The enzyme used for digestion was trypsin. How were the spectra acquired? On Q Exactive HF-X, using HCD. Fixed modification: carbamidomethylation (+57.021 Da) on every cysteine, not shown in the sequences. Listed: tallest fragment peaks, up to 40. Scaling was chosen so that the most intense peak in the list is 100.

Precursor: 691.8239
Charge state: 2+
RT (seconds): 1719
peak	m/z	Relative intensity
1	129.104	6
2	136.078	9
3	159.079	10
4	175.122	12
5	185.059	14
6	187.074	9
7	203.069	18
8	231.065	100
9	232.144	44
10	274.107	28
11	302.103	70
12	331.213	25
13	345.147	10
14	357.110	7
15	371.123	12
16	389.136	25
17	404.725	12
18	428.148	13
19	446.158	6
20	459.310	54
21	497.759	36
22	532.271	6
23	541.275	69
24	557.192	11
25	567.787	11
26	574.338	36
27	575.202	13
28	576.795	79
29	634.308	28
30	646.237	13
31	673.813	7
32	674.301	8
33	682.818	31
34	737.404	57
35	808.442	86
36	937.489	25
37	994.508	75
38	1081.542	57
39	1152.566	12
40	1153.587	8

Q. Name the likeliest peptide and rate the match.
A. DDASGEAYDKVGR (confidence 99%)

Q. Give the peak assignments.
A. 231.065: b2; 808.442: y7; 576.795: y11²⁺; 994.508: y9; 302.103: b3; 541.275: y10²⁺; 1081.542: y10; 737.404: y6; 459.310: y4; 232.144: y2; 574.338: y5; 497.759: y9²⁺; 682.818: prec-H2O²⁺; 634.308: y12²⁺; 274.107: a3; 331.213: y3; 937.489: y8; 389.136: b4; 203.069: a2; 575.202: b6; 646.237: b7; 428.148: b5-H2O; 404.725: y7²⁺; 175.122: y1; 371.123: b4-H2O; 557.192: b6-H2O; 567.787: y11-H2O²⁺; 345.147: int ASGE; 159.079: int AS; 136.078: Y immonium; 187.074: int DA; 532.271: y10-H2O²⁺; 446.158: b5